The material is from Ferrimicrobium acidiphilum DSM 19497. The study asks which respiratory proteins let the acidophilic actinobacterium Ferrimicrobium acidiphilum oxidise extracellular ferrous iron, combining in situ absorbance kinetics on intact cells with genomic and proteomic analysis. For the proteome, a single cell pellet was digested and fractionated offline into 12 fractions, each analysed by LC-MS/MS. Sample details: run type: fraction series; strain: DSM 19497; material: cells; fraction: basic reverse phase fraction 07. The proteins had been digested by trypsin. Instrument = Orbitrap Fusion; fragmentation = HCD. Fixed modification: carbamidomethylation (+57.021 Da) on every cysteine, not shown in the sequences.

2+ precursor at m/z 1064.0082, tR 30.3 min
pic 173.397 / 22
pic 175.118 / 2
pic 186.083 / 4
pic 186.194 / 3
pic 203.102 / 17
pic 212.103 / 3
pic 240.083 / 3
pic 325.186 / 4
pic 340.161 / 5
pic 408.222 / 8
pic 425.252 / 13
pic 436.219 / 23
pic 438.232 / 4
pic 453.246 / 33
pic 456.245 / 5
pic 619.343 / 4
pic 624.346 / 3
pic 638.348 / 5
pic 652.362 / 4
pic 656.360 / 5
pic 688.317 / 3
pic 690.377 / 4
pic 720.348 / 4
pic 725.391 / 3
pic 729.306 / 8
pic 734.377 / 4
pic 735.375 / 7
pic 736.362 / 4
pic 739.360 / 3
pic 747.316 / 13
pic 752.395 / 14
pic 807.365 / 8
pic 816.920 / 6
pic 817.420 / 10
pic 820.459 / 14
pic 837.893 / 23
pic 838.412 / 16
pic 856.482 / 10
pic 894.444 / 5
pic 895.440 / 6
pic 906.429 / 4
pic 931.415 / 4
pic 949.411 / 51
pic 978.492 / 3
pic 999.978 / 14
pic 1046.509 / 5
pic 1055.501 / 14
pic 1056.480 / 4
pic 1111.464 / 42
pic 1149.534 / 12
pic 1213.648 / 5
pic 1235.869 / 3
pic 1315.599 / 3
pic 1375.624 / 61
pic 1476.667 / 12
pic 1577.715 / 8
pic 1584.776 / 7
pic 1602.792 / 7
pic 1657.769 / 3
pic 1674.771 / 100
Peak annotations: 175.118 -> y1+; 203.102 -> internal-TT; 212.103 -> internal-PN; 325.186 -> internal-PNL; 340.161 -> b4+; 425.252 -> a5+; 436.219 -> b5-NH3+; 453.246 -> b5+; 688.317 -> y14++; 720.348 -> y7+; 734.377 -> b8-H2O+; 735.375 -> b8-NH3+; 752.395 -> b8+; 807.365 -> y8+; 837.893 -> y17++; 894.444 -> y18++; 906.429 -> y9+; 978.492 -> b10+; 999.978 -> y20++; 1055.501 -> p-NH3++; 1149.534 -> y12+; 1375.624 -> y14+; 1476.667 -> y15+; 1577.715 -> y16+; 1657.769 -> y17-NH3+; 1674.771 -> y17+
Best match: AGPNLPTTPEGGEVSGSGSAWR (very strong)
Chemical formula: C90H139N27O33
Calculated mass: 2126.0029 Da
Matched intensity: 57%
Source protein: Oligopeptide transport system permease protein OppC (oppC2, A0A0D8FYW6)
Residues: 20-41
Termini: one end was not made by the enzyme